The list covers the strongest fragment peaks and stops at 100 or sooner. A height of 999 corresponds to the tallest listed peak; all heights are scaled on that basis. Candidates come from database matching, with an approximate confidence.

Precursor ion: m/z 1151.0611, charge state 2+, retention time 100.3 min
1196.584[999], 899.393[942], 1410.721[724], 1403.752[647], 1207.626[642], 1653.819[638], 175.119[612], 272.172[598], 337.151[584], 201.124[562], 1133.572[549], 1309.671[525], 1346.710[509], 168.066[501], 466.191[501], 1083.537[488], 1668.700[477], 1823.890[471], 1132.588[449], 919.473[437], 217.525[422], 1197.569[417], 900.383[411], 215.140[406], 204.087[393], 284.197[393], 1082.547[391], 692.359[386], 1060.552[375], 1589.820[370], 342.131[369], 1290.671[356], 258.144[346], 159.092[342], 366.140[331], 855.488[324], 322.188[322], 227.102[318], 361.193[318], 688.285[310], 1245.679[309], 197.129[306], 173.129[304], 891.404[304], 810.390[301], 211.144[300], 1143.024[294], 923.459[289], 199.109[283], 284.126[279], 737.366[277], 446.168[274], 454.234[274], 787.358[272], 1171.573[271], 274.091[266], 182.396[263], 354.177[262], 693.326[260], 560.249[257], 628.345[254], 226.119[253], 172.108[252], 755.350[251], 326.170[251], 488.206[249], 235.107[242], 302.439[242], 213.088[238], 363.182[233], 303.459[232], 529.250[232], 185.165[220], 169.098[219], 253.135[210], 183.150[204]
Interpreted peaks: y_1 +R = 175.12, y_2 +W = 361.19, y_5 +ALM[+15.9949] = 692.36, y_8 +GGI = 919.47, y_9 +Y = 1082.55, y_10 +N = 1196.58, y_11 +L = 1309.67, y_12 +T = 1410.72, y_14 +GW = 1653.82, b_8 = 891.40, y_8-CH4SO = 855.49, y_10-CH4SO = 1132.59, y_11-CH4SO = 1245.68, y_14-CH4SO = 1589.82, b_4-H2O = 354.18, b_7-NH3 = 688.29, a_2 = 172.11, immonium W = 159.09
Interpretation: QAATEFGWTLNYGGIALM[+15.9949]WR (fairly high, 90%)
Calculated monoisotopic mass: 2300.1048 Da
Precursor error: +1.2 ppm
Share of listed intensity explained: 28%
Bond coverage: 9 of 19
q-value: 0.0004
Species: Homo sapiens
Precursor neutral mass: 2300.108 Da
Order not shown by the fragments: Q1-F6, G7-W8, G13-I15, A16-M18

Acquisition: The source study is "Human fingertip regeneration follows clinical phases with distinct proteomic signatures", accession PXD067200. The sample material stems from Homo sapiens. Recorded for this sample: material: wound fluid; clinical group: fingertip amputation wound; treatment: silicone finger cap. Digested with trypsin. The spectra were recorded on Q Exactive HF.